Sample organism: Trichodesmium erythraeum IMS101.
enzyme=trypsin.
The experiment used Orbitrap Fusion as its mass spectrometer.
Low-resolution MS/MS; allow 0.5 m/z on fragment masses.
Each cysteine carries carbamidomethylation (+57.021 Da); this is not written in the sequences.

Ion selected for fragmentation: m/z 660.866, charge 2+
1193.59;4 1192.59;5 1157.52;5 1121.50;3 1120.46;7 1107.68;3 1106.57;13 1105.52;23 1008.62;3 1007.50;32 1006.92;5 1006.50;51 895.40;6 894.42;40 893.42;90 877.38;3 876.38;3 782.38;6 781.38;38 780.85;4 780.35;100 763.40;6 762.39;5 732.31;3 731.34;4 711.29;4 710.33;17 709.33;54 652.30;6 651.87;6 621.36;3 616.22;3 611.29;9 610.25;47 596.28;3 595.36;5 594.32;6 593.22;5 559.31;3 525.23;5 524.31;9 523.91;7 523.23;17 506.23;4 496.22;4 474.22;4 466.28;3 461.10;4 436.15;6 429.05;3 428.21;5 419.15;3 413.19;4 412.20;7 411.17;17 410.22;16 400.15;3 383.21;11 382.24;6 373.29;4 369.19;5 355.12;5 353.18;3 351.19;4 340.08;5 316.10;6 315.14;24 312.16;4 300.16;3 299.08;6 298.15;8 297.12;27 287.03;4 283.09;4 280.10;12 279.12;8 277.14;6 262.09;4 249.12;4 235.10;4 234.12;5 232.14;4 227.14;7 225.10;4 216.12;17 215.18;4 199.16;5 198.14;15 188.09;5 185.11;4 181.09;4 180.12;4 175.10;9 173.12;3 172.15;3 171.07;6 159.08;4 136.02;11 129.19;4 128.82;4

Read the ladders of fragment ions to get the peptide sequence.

The 2+ precursor ion, m/z 660.866, has neutral mass 1319.717 Da.

The y-ion series, read from the C-terminus, with a start of 19.018 (water plus a proton):
y1 175.10: +156.08 = R
y2 232.14: +57.04 = G
y4 436.15: +204.01 = possibly F + G, or G + M(+15.99)
y5 523.23: +87.08 = S
y6 610.25: +87.02 = S
y7 709.33: +99.08 = V
y8 780.35: +71.02 = A
y9 893.42: +113.07 = L/I
y10 1006.50: +113.08 = L/I
y11 1105.52: +99.02 = V
y12 1192.59: +87.07 = S
The last y ion falls 128.13 short of MH+, which corresponds to K/Q

We read the b series from the N-terminus, starting from a proton (1.007):
b2 216.12: +215.11 = possibly K/Q + S, or N + T
b3 315.14: +99.02 = V
b4 428.21: +113.07 = L/I

Combined: (K/Q)SVLLAVSS{204.01}GR. These steps give only the mass of each gap. Read L as L or I.

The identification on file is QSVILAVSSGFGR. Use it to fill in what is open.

GF weighs 204.090, for the gap of 204.01.
The whole peptide comes to 1319.720 Da, against 1319.717 measured.

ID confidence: firm
Labelled peaks: y1 175.10 | y2 232.14 | y4 436.15 | y5 523.23 | y6 610.25 | y7 709.33 | y8 780.35 | y9 893.42 | y10 1006.50 | y11 1105.52 | y12 1192.59 | b2 216.12 | b3 315.14 | b4 428.21 | y4-NH3 419.15 | y5-NH3 506.23 | y6-NH3 593.22 | y8-H2O 762.39 | y9-NH3 876.38 | b2-H2O 198.14 | b3-H2O 297.12 | b4-H2O 410.22 | b4-NH3 411.17 | b6-H2O 594.32 | a2 188.09 | a4 400.15 | y6+i 611.29 | y7+i 710.33 | y9+i 894.42 | y11+i 1106.57 | y12+i 1193.59